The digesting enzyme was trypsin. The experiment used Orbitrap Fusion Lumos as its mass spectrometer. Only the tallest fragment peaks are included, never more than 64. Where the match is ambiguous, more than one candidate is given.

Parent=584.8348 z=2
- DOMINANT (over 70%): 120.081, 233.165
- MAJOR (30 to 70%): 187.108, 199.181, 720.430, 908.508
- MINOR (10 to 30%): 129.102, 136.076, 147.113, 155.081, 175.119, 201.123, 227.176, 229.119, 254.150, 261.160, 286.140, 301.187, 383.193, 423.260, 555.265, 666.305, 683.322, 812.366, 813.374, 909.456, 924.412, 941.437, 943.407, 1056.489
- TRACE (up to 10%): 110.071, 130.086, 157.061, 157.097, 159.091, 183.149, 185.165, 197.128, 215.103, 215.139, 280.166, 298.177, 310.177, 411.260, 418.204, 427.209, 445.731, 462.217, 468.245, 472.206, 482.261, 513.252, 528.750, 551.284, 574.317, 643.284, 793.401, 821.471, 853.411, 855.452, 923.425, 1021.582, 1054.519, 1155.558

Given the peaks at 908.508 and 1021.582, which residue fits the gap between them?
The peaks are 113.074 apart, matching leucine or isoleucine (L/I) with residue mass 113.084.

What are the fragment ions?
120.081 (imm F); 233.165 (a2+); 908.508 (y8+); 720.430 (y6+); 199.181 (internal IL-CO); 129.102 (y1-H2O+); 261.160 (b2+); 136.076 (imm Y); 147.113 (y1+); 423.260 (y3+); 227.176 (internal IL); 201.123 (internal LS); 286.140 (internal STP); 411.260 (internal PSIL); 821.471 (y7+); 310.177 (y2+); 130.086 (y1-NH3+); 298.177 (internal PSI); 1021.582 (y9+); 280.166 (internal PSI-H2O)

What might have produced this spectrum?
* FLSTPSILYK, confident

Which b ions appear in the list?
b2.

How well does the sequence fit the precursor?
Error +0.9 ppm vs. calculated m/z 584.8343.

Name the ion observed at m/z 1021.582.
The ion y9+ accounts for m/z 1021.582: the last 9 residues (LSTPSILYK), charge 1+.

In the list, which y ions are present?
y1, y2, y3, y6, y7, y8 and y9.